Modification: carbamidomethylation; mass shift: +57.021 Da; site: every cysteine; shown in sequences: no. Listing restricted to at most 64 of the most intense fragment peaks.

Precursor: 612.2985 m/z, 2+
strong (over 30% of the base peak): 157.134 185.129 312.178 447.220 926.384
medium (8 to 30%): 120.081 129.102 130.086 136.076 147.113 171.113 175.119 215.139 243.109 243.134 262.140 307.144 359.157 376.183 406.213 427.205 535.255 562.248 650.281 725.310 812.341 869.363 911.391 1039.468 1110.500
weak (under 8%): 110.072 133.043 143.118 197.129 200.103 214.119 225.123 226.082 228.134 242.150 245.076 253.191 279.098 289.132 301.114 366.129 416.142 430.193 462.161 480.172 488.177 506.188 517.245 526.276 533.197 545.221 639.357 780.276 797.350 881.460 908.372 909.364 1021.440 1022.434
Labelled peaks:
* 147.11 = y1
* 262.14 = y2
* 376.18 = y3
* 447.22 = y4
* 562.25 = y5
* 725.31 = y6
* 812.34 = y7
* 869.36 = y8
* 926.38 = y9
* 1039.47 = y10
* 1110.50 = y11
* 185.13 = b2
* 129.10 = y1-18
* 130.09 = y1-17
* 359.16 = y3-17
* 430.19 = y4-17
* 545.22 = y5-17
* 908.37 = y9-18
* 909.36 = y9-17
* 1022.43 = y10-17
* 157.13 = a2
* 143.12 = IG-28 internal
* 171.11 = IG internal
* 228.13 = IGG internal
* 242.15 = AIG internal
* 279.10 = YD internal
* 301.11 = DAN internal
* 366.13 = SYD internal
* 416.14 = DAND internal
* 136.08 = immonium Y
Matches:
1. IAIGGSYDANDK (99%)
Elemental formula: C52H82N14O20 | Error: -0.4 ppm | Share of listed intensity explained: 62% | Bonds covered: 11 of 11 | Precursor neutral mass: 1222.582 Da | Order taken from the database: none

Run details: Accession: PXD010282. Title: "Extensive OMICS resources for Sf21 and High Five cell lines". Organisms in this study: Spodoptera frugiperda and Trichoplusia ni. Proteins were proteolysed with trypsin. The peak lists were processed by MaxQuant, which moves fragments of known charge to their 1+ m/z.